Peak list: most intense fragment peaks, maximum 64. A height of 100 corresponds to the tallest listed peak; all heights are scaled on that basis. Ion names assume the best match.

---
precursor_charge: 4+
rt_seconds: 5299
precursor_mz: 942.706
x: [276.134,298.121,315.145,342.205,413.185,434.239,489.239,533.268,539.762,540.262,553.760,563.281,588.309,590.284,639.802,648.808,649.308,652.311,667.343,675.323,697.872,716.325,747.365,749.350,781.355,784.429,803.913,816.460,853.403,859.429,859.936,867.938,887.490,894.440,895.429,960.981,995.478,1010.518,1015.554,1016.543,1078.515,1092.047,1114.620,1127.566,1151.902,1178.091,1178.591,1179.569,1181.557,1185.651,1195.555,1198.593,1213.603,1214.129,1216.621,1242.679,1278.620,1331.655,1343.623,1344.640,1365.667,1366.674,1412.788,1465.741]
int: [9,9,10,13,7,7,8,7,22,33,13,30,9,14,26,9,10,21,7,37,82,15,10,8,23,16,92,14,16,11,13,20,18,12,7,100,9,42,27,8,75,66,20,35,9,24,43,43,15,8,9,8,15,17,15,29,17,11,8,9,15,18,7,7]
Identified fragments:
ion	m/z
y5	588.309
y7 +PV	784.429
y12²⁺	697.872
y14²⁺ +PD	803.913
y15²⁺ +Q	867.938
y16²⁺ +W	960.981
y17²⁺ +V	1010.518
y18²⁺ +Y	1092.047
y19²⁺ +A	1127.566
y20²⁺ +T	1178.091
y21²⁺ +A	1213.603
b4	413.185
b7 +PAA	652.311
b8 +E	781.355
y15-NH3²⁺	859.429
b3-H2O	298.121
b12-H2O	1195.555
int WQ	315.145
int PPPAA	434.239
int PPPAAE	563.281
y15-NH3²⁺+i	859.936
y20²⁺+i	1178.591
Rank 1: MSPPPAAEPSFTEATAYVWQPDPDRLEPVAEVNR
Probability: 0.90
Lower-ranked matches: nothing close
Modifications: none; Calculated monoisotopic mass: 3766.7937 Da; Intensity explained: 50%; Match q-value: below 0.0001; Source protein: Uncharacterized protein (Pden_0910, A1B0H7); Location: 16-49; Neutral mass: 3766.795 Da

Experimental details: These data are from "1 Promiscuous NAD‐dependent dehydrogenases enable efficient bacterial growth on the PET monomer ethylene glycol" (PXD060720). The material is from Paracoccus denitrificans SD1. Recorded for this sample: material: cells. Digestion: trypsin. The instrument in this experiment was Orbitrap Exploris 480; ions were fragmented by HCD.